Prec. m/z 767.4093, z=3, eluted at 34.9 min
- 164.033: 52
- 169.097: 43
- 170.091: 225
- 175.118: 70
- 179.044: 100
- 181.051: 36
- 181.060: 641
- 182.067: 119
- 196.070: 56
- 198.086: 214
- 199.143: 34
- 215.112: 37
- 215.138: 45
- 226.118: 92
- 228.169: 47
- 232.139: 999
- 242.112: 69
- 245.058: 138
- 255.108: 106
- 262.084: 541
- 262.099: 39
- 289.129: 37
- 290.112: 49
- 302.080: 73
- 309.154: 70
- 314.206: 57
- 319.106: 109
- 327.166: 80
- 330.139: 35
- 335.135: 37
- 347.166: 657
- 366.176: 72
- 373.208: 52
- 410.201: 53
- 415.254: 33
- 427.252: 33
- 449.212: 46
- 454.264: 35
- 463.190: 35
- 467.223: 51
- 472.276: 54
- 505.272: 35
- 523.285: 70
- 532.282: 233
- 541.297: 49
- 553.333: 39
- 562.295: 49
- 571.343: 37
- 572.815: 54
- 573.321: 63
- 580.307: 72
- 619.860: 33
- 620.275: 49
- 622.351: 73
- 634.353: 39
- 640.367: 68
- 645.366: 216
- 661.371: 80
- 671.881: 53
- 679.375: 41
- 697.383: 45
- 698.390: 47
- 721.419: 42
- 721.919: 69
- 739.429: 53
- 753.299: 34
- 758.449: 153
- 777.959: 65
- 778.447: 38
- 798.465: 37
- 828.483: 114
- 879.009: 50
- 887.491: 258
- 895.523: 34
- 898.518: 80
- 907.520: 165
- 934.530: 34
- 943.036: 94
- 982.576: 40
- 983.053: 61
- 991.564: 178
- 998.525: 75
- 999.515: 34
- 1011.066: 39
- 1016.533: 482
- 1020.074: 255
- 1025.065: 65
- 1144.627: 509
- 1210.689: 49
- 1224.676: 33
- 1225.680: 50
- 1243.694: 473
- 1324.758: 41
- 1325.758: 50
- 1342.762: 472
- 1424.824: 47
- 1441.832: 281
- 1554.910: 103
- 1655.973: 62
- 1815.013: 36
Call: NM[+15.9949]GPAGTTLVVVKEEILGKN[+0.9840]GR, 0.99
Modified residues: oxidation on M2 and deamidation on N20
Molecular formula: C98H170N28O33S
Calculated monoisotopic mass: 2299.2206 Da
Share of listed intensity explained: 73%
Bonds covered: 19 of 21
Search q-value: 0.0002
Protein match: Phosphoserine aminotransferase (serC, A5FH28)
Organism: Flavobacterium johnsoniae
Fragment annotation: 169.097 -> PA internal, 175.118 -> y1+, 198.086 -> b2-CH4SO+, 199.143 -> VV internal, 215.112 -> y2-NH3+, 215.138 -> TL internal, 226.118 -> GPA internal, 228.169 -> VK internal, 232.139 -> y2+, 245.058 -> b2-NH3+, 255.108 -> b3-CH4SO+, 262.084 -> b2+, 302.080 -> b3-NH3+, 314.206 -> TLV internal, 319.106 -> b3+, 327.166 -> PAGT internal, 330.139 -> y3-NH3+, 347.166 -> y3+, 373.208 -> GTTL internal, 415.254 -> TTLV internal, 532.282 -> y5+, 541.297 -> PAGTTL internal, 572.815 -> y10++, 573.321 -> y10++ iso1, 622.351 -> y11++, 645.366 -> y6+, 671.881 -> y12++, 721.419 -> y13++, 721.919 -> y13++ iso1, 758.449 -> y7+, 777.959 -> y14++, 828.483 -> y15++, 879.009 -> y16++, 887.491 -> y8+, 898.518 -> y17-H2O++, 907.520 -> y17++, 934.530 -> y18-NH3++, 943.036 -> y18++, 983.053 -> y19-NH3++, 991.564 -> y19++, 998.525 -> y9-H2O+, 999.515 -> y9-NH3+, 1011.066 -> y20-H2O++, 1016.533 -> y9+, 1020.074 -> y20++, 1144.627 -> y10+, 1225.680 -> y11-H2O+, 1243.694 -> y11+, 1324.758 -> y12-H2O+, 1325.758 -> y12-H2O+ iso1, 1342.762 -> y12+, 1441.832 -> y13+, 1554.910 -> y14+, 1655.973 -> y15+

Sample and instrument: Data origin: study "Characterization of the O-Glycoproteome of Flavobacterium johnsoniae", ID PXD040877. Taxon: Flavobacterium johnsoniae UW101. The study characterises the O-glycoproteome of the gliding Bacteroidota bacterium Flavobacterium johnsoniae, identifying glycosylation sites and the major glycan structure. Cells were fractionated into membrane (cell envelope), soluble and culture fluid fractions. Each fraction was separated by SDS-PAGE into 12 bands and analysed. Conditions of this sample: strain: UW101; material: soluble fraction; extract: SDS-PAGE gel bands, trypsin digest. Peptides were generated by digestion with trypsin. Source instrument: Orbitrap Fusion Lumos.